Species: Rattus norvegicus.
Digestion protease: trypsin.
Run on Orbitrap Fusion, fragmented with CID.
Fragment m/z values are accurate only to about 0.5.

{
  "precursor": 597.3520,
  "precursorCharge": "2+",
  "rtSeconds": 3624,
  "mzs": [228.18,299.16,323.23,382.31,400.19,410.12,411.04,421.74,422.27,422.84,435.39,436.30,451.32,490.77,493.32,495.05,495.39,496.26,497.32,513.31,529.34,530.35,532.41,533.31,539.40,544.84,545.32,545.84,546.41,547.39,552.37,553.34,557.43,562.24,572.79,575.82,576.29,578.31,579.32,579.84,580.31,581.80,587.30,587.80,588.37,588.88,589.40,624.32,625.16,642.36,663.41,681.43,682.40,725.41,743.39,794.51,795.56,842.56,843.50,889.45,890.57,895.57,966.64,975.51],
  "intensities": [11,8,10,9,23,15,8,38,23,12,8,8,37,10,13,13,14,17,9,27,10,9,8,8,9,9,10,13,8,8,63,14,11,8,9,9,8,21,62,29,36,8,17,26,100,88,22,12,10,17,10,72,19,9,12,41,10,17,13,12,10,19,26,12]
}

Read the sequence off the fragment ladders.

Precursor record: m/z 597.3520 | charge 2+ | neutral mass 1192.689 Da.

The y ladder begins at 19.018 (water plus a proton) and is read from the C-terminus:
y1 451.32: +432.30 = K(+304.21)
y2 552.37: +101.05 = T
y3 681.43: +129.06 = E
y4 794.51: +113.08 = L/I
y5 895.57: +101.06 = T
y6 966.64: +71.07 = A
The last y ion falls 227.06 short of MH+, which corresponds to possibly A + R, or L/I + N, or Q + V

b ladder (N-terminus first), start = proton (1.007):
b2 228.18: +227.17 = possibly A + R, or L/I + N, or Q + V
b3 299.16: +70.98 = A
b4 400.19: +101.03 = T
b5 513.31: +113.12 = L/I
b6 642.36: +129.05 = E
b7 743.39: +101.03 = T
End of the b ladder to MH+ - H2O: 432.30 = K(+304.21)

These singly charged ions give only part of the sequence: <227.17>ATLETK(itraq8). Leu and Ile weigh the same, so both are written L.

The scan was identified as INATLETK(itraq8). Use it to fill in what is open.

227.17 Da is IN, whose residues add up to 227.127.
Total: 1192.697 Da calculated, 1192.689 Da from the precursor.

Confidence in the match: very strong
Peak assignments:
  588.37 precursor-H2O 2+
  681.43 y3
  552.37 y2
  794.51 y4
  451.32 y1
  513.31 b5
  966.64 y6
  400.19 b4
  682.40 y3 iso1
  895.57 y5
  642.36 b6
  496.26 b5-NH3
  553.34 y2 iso1
  495.39 b5-H2O
  624.32 b6-H2O
  743.39 b7
  228.18 b2
  795.56 y4 iso1
  663.41 y3-H2O
  725.41 b7-H2O
  382.31 b4-H2O
  299.16 b3